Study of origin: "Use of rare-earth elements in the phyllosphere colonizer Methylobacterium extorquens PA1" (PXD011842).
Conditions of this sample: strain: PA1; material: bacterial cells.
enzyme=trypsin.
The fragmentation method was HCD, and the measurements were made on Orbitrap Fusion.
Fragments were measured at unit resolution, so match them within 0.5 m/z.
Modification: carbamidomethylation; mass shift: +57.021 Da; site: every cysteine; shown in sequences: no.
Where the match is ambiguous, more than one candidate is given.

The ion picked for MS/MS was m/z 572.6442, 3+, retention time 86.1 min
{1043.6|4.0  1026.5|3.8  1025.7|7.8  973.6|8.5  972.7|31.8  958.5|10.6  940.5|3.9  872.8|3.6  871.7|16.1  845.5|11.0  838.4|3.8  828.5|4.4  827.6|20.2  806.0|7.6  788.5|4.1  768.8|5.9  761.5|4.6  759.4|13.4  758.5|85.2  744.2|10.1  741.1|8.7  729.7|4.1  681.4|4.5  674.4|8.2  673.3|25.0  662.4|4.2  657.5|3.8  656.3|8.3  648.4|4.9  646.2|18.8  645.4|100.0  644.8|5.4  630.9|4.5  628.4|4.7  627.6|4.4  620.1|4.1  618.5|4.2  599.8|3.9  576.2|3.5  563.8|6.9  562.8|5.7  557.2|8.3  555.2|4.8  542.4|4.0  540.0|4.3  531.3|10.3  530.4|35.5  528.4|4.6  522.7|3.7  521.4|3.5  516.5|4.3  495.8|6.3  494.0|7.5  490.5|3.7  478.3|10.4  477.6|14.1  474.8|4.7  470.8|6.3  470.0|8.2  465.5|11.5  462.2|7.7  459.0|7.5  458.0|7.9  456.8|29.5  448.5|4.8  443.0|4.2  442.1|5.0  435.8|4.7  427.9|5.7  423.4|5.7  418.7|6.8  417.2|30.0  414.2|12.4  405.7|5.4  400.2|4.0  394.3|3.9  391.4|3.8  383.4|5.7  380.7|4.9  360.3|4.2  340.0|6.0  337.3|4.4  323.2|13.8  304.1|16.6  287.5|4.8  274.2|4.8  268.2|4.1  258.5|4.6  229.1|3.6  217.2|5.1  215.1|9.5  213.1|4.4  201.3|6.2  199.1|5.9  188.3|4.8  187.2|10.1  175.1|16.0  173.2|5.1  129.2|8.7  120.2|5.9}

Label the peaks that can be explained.
175.1: y1 +R
304.1: y2 +E
417.2: y3 +L
530.4: y4 +L
645.4: y5 +D
323.2: y5++
758.5: y6 +L
871.7: y7 +L
972.7: y8 +T
1043.6: y9 +A
673.3: b6
744.2: b7 +A
845.5: b8 +T
958.5: b9 +L
557.2: b5-NH3
656.3: b6-NH3
414.2: b8-H2O++
531.3: y4 iso1
646.2: y5 iso1
657.5: b6-NH3 iso1
674.4: b6 iso1
759.4: y6 iso1
872.8: y7 iso1
973.6: y8 iso1

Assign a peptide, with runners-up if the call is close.
  SKDENVATLLDLLER (prob. 0.99)

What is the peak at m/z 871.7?
m/z 871.7 = y7; the last 7 residues (LLDLLER), charge 1+.

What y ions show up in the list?
y1, y2, y3, y4, y5, y6, y7, y8 and y9.

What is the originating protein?
Carrier domain-containing protein (TK0001_1772, A0A2N9ALZ0), residues 179 to 193.

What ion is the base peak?
What appears at m/z 645.4 is y5, namely the last 5 residues (DLLER), charge 1+.